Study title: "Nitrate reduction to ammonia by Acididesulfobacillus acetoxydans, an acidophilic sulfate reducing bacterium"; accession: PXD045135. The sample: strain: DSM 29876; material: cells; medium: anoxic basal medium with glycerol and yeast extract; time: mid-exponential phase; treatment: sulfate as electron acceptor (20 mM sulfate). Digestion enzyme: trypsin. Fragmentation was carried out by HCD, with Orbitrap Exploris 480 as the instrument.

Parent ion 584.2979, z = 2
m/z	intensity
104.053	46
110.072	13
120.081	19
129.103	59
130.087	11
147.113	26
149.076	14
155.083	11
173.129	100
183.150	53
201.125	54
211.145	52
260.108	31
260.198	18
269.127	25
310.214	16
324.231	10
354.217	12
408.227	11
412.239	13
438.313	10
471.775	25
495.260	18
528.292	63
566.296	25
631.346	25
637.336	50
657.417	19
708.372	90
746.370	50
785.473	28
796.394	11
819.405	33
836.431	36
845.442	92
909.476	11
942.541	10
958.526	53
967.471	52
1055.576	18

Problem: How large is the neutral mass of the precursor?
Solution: Evaluating 2 × (m/z − 1.00728) gives 1166.581 Da.

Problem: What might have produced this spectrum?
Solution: SIMQAAASNFK
Assignment confidence: secure, 99%

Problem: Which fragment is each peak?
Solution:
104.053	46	immonium M
110.072	13	?
120.081	19	immonium F
129.103	59	y1-H2O
130.087	11	y1-NH3
147.113	26	y1
149.076	14	?
155.083	11	?
173.129	100	a2
183.150	53	?
201.125	54	b2
211.145	52	?
260.108	31	int(MQ)
260.198	18	?
269.127	25	?
310.214	16	?
324.231	10	?
354.217	12	?
408.227	11	y3
412.239	13	?
438.313	10	?
471.775	25	?
495.260	18	y4
528.292	63	?
566.296	25	y5
631.346	25	?
637.336	50	y6
657.417	19	?
708.372	90	y7
746.370	50	?
785.473	28	?
796.394	11	?
819.405	33	y8-NH3
836.431	36	y8
845.442	92	?
909.476	11	?
942.541	10	?
958.526	53	?
967.471	52	y9
1055.576	18	?
Likely co-fragmented peptide: LPIVDAQGDLK/2 at m/z 584.84, with 211.145: b2, 260.198: y2, 324.231: b3, 631.346: y6, 746.370: y7, 845.442: y8, 909.476: b9, 958.526: y9, 1055.576: y10